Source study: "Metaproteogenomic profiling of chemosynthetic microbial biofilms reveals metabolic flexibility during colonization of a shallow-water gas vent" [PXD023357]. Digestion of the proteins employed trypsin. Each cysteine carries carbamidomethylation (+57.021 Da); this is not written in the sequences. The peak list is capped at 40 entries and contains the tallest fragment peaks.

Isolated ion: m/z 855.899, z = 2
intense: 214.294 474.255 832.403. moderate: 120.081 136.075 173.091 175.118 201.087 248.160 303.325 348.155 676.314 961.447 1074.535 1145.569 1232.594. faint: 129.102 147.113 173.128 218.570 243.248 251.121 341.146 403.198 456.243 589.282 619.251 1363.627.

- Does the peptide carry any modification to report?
  Yes, the peptide is modified: oxidation on M4.

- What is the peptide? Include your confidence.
  #1 AEFM(ox)AALEGVSDPETK | high, 99%

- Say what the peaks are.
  [(474.255, "y4"), (832.403, "y8"), (201.087, "b2"), (348.155, "b3"), (1074.535, "y10"), (961.447, "y9"), (120.081, "imm. F"), (676.314, "y6"), (248.160, "y2"), (1145.569, "y11"), (173.091, "a2"), (589.282, "y5"), (456.243, "y4-H2O"), (619.251, "b6-H2O"), (129.102, "y1-H2O"), (403.198, "int(M(ox)AAL)"), (147.113, "y1")]

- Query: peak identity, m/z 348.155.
  The peak at m/z 348.155 is assigned to b3, which represents the first 3 residues (AEF), charge 1+.

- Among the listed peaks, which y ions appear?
  y1, y2, y4, y5, y6, y8, y9, y10 and y11.